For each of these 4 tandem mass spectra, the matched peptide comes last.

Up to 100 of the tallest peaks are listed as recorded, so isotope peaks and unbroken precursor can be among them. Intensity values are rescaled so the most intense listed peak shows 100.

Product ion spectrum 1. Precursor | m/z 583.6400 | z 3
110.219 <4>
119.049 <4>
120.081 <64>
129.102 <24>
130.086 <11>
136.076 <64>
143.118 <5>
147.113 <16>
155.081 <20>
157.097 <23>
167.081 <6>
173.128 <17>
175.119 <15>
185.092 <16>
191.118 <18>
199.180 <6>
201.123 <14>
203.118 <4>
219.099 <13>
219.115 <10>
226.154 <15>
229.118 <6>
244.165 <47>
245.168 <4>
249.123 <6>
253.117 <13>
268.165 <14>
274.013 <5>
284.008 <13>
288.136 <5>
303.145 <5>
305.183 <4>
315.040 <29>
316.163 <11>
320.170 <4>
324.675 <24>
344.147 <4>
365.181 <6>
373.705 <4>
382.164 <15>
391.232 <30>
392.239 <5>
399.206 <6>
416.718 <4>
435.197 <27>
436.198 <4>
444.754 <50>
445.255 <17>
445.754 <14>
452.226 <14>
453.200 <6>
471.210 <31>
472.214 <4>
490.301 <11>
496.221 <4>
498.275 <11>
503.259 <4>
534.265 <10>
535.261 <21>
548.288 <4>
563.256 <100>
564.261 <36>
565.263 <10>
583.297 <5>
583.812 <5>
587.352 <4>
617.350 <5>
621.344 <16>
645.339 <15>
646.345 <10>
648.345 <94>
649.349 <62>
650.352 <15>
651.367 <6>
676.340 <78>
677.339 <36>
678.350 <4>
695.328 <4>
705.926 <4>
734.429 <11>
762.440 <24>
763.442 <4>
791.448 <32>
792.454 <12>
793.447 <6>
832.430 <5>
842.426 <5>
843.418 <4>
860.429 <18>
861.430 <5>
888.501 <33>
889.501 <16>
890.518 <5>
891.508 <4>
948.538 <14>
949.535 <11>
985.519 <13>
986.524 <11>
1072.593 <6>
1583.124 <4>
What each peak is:
120.081	F immonium
129.102	y1-H2O
130.086	y1-NH3
136.076	Y immonium
147.113	y1
155.081	int. PG
157.097	int. PS-CO
167.081	int. PS-H2O
185.092	int. PS
226.154	y2-H2O
244.165	y2
245.168	y2+i
268.165	int. PGL
303.145	b2-NH3
320.170	b2
391.232	y3
392.239	y3+i
399.206	int. PGLM
435.197	b3
436.198	b3+i
444.754	y8^2
445.255	y8^2+i
445.754	y8^2+2i
490.301	y4
498.275	int. PGLMV
535.261	a4
563.256	b4
564.261	b4+i
565.263	b4+2i
621.344	y5
645.339	int. PGLMVF
646.345	int. PGLMVF+i
648.345	a5
649.349	a5+i
650.352	a5+2i
676.340	b5
677.339	b5+i
734.429	y6
791.448	y7
792.454	y7+i
832.430	a7
842.426	b7-H2O
860.429	b7
861.430	b7+i
888.501	y8
889.501	y8+i
1072.593	y10
Peptide matches:
#1 YRDQIPSPGLMVFPK selected as M+1 (prob. 0.90)
PTMs: none
Neutral mass: 1747.898 Da (M+1 peak)

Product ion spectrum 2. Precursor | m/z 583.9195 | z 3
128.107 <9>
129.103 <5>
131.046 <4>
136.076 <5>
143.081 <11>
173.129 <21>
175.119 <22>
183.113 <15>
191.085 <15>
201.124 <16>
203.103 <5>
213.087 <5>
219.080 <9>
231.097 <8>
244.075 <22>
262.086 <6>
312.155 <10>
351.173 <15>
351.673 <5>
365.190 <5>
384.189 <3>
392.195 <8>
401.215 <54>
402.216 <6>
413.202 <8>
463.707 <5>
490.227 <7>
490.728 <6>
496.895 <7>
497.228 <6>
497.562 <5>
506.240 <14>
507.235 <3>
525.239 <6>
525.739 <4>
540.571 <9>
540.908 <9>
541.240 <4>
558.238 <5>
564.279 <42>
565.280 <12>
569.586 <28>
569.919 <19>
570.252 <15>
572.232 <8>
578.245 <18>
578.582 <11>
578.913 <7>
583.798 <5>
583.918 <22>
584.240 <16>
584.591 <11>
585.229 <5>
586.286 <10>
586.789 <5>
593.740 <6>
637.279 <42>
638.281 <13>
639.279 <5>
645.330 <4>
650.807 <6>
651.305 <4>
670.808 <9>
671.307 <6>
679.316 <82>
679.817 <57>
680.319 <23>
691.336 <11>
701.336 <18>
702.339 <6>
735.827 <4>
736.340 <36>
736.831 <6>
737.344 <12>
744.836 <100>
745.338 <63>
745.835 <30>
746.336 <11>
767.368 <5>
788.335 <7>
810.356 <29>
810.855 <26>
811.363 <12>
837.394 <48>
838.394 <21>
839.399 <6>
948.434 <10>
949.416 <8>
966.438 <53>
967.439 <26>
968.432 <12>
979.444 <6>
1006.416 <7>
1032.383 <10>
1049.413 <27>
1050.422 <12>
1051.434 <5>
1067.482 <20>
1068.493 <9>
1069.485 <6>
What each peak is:
131.046	b1
136.076	Y immonium
175.119	y1
244.075	b2-H2O
262.086	b2
351.173	y5^2
351.673	y5^2+i
384.189	y3-NH3
401.215	y3
402.216	y3+i
496.895	y12^3
497.228	y12^3+i
497.562	y12^3+2i
540.571	y13^3
540.908	y13^3+i
541.240	y13^3+2i
564.279	y4
565.280	y4+i
578.245	p-NH3^3
578.582	p-NH3^3+i
578.913	p-NH3^3+2i
583.918	p^3
586.286	y9^2
586.789	y9^2+i
593.740	b10^2
650.807	y10^2
651.305	y10^2+i
670.808	y11-NH3^2
671.307	y11-NH3^2+i
679.316	y11^2
679.817	y11^2+i
680.319	y11^2+2i
701.336	y5
702.339	y5+i
735.827	y12-H2O^2
744.836	y12^2
745.338	y12^2+i
745.835	y12^2+2i
746.336	y12^2+3i
810.356	y13^2
810.855	y13^2+i
811.363	y13^2+2i
1032.383	b9-NH3
1049.413	b9
1050.422	b9+i
1051.434	b9+2i
Peptide matches:
#1 [Carbamyl]-SMMGEREGQHYPER (prob. 0.99)
PTMs: carbamylation on the N-terminus
Neutral mass: 1748.737 Da

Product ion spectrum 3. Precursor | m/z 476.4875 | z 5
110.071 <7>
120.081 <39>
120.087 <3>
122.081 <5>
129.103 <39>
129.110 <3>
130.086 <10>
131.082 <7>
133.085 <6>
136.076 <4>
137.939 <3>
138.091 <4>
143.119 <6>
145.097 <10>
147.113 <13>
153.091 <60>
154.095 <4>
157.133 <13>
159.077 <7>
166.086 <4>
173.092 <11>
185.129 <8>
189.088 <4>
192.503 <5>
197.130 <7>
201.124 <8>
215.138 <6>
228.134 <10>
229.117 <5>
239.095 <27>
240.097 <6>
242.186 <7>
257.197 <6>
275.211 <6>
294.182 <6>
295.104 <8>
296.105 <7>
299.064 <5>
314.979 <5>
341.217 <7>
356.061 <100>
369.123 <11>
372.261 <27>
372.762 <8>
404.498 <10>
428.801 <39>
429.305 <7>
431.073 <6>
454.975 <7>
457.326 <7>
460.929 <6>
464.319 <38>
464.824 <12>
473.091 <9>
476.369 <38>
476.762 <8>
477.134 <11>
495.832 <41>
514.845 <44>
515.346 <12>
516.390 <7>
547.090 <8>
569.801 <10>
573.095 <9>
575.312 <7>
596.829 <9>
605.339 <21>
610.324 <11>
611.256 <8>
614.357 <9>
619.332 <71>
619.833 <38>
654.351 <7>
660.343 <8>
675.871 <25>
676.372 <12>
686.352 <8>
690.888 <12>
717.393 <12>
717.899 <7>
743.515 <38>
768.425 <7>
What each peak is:
110.071	H immonium
129.103	y1-H2O
130.086	y1-NH3
131.082	a2
147.113	y1
159.077	b2
228.134	int. LGG
257.197	y2-H2O
275.211	y2
341.217	int. LGGI
372.261	y7^2
372.762	y7^2+i
428.801	y8^2
429.305	y8^2+i
464.319	y9^2
464.824	y9^2+i
473.091	p-NH3^5
514.845	y10^2
515.346	y10^2+i
516.390	y4
569.801	b11^2
610.324	b12-H2O^2
619.332	b12^2
619.833	b12^2+i
675.871	b13^2
676.372	b13^2+i
717.393	b14-H2O^2
717.899	b14-H2O^2+i
743.515	y7
Peptide matches:
#1 ASEDLKKHGATVLTALGGILKKK (prob. 0.90)
PTMs: none
Neutral mass: 2377.401 Da

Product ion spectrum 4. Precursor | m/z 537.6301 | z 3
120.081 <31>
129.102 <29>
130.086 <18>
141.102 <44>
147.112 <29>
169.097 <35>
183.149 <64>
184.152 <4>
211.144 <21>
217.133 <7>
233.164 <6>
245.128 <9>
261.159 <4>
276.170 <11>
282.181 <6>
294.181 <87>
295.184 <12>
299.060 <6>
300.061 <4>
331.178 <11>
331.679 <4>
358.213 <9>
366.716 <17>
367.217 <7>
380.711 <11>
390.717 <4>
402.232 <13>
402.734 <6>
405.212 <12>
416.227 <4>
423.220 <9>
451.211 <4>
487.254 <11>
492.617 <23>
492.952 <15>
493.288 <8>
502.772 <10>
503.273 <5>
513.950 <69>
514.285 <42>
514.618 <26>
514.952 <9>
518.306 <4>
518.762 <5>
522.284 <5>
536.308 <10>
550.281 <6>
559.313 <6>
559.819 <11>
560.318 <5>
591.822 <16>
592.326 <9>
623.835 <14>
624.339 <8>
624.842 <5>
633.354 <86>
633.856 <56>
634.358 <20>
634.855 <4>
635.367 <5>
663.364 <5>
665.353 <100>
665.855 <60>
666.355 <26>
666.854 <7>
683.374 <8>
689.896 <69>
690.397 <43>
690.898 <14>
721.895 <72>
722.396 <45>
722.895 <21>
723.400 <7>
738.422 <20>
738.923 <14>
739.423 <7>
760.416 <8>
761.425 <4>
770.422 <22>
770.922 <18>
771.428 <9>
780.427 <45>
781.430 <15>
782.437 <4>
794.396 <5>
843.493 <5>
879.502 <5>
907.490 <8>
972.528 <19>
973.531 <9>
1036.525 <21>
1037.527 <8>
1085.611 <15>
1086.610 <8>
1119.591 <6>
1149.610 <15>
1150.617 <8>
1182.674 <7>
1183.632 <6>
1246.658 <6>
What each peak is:
120.081	F immonium
129.102	y1-H2O
130.086	y1-NH3
141.102	a2
147.112	y1
169.097	b2
183.149	int. PI-CO
184.152	int. PI-CO+i
211.144	int. PI
217.133	int. PF-CO
233.164	int. IF-CO
245.128	int. PF
261.159	int. IF
276.170	y2-H2O
282.181	b3
294.181	y2
295.184	y2+i
358.213	int. PIF
390.717	y6^2
405.212	y3-H2O
416.227	b7^2
423.220	y3
451.211	int. FM[Oxidation]R
487.254	int. PFLE
513.950	y12^3
514.285	y12^3+i
514.618	y12^3+2i
514.952	y12^3+3i
518.306	y8^2
550.281	int. FM[Oxidation]RV
559.819	y9-CH4SO^2
560.318	y9-CH4SO^2+i
591.822	y9^2
592.326	y9^2+i
633.354	y10-CH4SO^2
633.856	y10-CH4SO^2+i
634.358	y10-CH4SO^2+2i
634.855	y10-CH4SO^2+3i
665.353	y10^2
665.855	y10^2+i
666.355	y10^2+2i
666.854	y10^2+3i
683.374	y5
689.896	y11-CH4SO^2
690.397	y11-CH4SO^2+i
690.898	y11-CH4SO^2+2i
721.895	y11^2
722.396	y11^2+i
722.895	y11^2+2i
723.400	y11^2+3i
738.422	y12-CH4SO^2
738.923	y12-CH4SO^2+i
739.423	y12-CH4SO^2+2i
760.416	int. PIFM[Oxidation]RV
761.425	int. PIFM[Oxidation]RV+i
770.422	y12^2
770.922	y12^2+i
771.428	y12^2+2i
780.427	y6
781.430	y6+i
782.437	y6+2i
879.502	y7
Peptide matches:
#1 APIFM[Oxidation]RVPFLEFK (prob. 0.99)
PTMs: oxidation on M5
Neutral mass: 1609.868 Da

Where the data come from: Derived from Homo sapiens. Protease used: trypsin. The method of fragmentation was HCD.